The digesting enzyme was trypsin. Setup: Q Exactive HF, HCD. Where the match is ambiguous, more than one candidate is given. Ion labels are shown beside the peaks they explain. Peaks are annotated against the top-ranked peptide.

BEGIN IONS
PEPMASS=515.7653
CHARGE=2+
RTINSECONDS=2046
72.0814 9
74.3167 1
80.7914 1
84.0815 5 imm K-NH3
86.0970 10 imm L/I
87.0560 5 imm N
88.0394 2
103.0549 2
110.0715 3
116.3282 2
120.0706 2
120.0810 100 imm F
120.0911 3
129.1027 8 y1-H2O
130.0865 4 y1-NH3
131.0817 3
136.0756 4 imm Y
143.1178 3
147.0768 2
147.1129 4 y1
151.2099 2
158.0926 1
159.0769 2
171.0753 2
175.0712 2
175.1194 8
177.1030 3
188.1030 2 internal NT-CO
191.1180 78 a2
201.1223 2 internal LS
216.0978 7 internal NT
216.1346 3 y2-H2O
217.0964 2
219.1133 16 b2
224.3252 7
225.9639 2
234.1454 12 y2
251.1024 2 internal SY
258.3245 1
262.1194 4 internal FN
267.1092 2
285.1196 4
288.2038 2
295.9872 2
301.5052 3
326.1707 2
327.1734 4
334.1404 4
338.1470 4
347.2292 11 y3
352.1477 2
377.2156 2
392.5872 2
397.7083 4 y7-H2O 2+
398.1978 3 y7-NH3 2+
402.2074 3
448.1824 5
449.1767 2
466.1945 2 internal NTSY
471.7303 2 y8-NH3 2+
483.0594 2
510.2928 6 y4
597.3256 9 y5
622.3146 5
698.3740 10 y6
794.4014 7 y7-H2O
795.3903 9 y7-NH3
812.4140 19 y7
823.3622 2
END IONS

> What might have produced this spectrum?
AFNTSYLSK, probability 99%

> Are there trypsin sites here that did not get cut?
Zero missed sites.

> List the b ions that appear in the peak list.
b2.

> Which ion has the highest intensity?
The peak at m/z 120.0810 comes from imm F, that is, the immonium ion of phenylalanine.